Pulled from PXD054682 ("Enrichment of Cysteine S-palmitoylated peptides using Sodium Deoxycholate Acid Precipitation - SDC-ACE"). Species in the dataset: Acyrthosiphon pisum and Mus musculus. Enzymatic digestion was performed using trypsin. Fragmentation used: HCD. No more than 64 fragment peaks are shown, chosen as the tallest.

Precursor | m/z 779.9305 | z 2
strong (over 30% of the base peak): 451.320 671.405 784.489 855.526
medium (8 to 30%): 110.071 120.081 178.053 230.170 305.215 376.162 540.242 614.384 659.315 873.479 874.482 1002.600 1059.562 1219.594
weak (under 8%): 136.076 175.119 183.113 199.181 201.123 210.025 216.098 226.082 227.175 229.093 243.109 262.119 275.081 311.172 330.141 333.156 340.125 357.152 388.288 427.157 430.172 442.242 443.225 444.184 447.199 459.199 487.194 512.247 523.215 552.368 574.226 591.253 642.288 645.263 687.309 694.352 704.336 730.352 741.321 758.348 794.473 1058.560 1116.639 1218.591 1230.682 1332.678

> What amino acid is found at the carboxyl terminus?
It is lysine (K).

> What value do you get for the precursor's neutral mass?
1557.846 Da, i.e. (m/z − 1.00728) × 2.

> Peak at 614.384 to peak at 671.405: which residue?
The gap comes to 57.021. The residue that fits is glycine (G), residue mass 57.021.

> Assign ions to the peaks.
[(451.320, "y1 +K(+304.21)"), (614.384, "y2 +Y"), (671.405, "y3 +G"), (784.489, "y4 +L"), (855.526, "y5 +A"), (1002.600, "y6 +F"), (1116.639, "y7 +N"), (1230.682, "y8 +N"), (201.123, "b2 +LS"), (443.225, "b4 +QN"), (704.336, "b6 +NF"), (183.113, "b2-H2O"), (311.172, "b3-H2O"), (540.242, "b5-NH3"), (687.309, "b6-NH3"), (758.348, "b7-NH3"), (216.098, "SQ internal"), (229.093, "NN internal"), (243.109, "QN internal"), (262.119, "NF internal"), (330.141, "SQN internal"), (333.156, "NFA internal"), (357.152, "QNN internal"), (376.162, "NNF internal"), (444.184, "SQNN internal"), (447.199, "NNFA internal"), (120.081, "imm. F"), (136.076, "imm. Y"), (305.215, "intact tag")]

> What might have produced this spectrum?
LSQNNFALGYK(+304.21) [very strong, 99%]